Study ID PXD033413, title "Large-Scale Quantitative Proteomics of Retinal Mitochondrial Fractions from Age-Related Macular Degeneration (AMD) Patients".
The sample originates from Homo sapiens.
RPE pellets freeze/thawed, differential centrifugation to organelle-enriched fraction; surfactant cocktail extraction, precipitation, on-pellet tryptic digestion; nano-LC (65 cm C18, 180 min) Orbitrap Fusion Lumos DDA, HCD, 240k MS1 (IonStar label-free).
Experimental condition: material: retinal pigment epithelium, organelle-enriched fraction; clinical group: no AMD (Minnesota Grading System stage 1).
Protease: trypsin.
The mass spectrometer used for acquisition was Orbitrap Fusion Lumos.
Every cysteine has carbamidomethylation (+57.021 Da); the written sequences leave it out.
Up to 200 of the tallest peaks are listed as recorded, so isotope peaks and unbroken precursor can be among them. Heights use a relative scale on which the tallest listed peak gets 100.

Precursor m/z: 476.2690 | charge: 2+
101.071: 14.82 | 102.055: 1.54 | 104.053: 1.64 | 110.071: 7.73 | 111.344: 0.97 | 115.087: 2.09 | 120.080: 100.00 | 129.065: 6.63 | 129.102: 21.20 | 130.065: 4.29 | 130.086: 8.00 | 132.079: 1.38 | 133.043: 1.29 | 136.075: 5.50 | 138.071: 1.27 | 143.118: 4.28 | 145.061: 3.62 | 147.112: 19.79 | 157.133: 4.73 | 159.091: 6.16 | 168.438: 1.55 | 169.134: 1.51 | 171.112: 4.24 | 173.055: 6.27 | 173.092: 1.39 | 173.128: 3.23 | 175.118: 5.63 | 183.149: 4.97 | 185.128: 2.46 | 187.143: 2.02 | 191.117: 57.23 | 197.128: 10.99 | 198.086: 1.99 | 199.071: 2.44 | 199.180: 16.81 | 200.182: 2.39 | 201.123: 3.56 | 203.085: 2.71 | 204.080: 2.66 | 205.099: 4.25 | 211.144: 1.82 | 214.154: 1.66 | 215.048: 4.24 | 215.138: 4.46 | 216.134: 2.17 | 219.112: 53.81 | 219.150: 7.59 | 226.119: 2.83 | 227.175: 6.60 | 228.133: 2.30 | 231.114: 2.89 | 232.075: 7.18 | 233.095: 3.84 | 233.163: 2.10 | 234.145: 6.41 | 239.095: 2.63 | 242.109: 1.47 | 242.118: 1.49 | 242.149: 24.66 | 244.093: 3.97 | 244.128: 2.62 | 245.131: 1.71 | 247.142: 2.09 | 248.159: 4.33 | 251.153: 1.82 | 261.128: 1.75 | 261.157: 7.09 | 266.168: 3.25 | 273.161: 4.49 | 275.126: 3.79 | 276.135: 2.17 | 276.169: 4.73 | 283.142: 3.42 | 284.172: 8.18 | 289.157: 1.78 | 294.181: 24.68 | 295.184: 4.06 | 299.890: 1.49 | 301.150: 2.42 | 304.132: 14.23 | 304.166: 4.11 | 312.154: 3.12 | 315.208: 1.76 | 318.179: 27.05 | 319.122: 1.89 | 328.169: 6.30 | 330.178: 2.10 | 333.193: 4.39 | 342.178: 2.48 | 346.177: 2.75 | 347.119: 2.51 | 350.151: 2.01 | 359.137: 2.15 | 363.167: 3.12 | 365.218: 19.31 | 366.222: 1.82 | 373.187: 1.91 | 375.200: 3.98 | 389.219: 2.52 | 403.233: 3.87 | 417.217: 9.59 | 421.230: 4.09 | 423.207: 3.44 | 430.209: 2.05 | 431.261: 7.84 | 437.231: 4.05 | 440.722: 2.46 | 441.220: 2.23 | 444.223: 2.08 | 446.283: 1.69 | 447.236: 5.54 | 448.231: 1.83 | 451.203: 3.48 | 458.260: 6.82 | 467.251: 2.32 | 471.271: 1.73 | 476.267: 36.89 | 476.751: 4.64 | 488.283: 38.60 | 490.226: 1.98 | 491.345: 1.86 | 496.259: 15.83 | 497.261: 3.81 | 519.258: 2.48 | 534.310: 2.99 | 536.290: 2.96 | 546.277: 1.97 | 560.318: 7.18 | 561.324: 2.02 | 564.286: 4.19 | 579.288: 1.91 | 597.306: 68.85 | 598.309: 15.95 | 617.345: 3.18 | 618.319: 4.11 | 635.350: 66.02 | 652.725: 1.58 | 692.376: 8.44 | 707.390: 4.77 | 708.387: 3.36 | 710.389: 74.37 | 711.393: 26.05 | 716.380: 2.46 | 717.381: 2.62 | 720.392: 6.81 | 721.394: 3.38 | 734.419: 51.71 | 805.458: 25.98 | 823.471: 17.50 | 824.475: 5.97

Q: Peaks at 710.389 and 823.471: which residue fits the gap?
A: The two peaks differ by 113.082; this matches leucine or isoleucine (L/I), residue mass 113.084.

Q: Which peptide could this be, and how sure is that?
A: GAILTMAFK - confident

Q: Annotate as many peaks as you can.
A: 120.080 F immonium, 710.389 y6+, 597.306 y5+, 476.267 prec++, 711.393 y6+ isotope, 805.458 y7-H2O+, 294.181 y2+, 242.149 b3+, 129.102 y1-H2O+, 147.112 y1+, 365.218 y3+, 823.471 y7+, 598.309 y5+ isotope, 496.259 y4+, 101.071 a2+, 304.132 TMA internal, 417.217 LTMA internal, 692.376 y6-H2O+, 130.086 y1-NH3+, 129.065 b2+, 328.169 LTM-H2O internal, 824.475 y7+ isotope, 276.169 y2-H2O+, 295.184 y2+ isotope, 403.233 y7-H2O++, 497.261 y4+ isotope, 451.203 TMAF internal, 346.177 LTM internal, 350.151 MAF internal, 366.222 y3+ isotope, 214.154 a3+, 104.053 M immonium
Probable co-eluting peptide: FAVFGLGNK, 2+, precursor 476.76. Ions: 219.112 b2+, 261.157 y2+, 318.179 b3+, 431.261 y4+, 488.283 y5+, 635.350 b6+, 734.419 y7+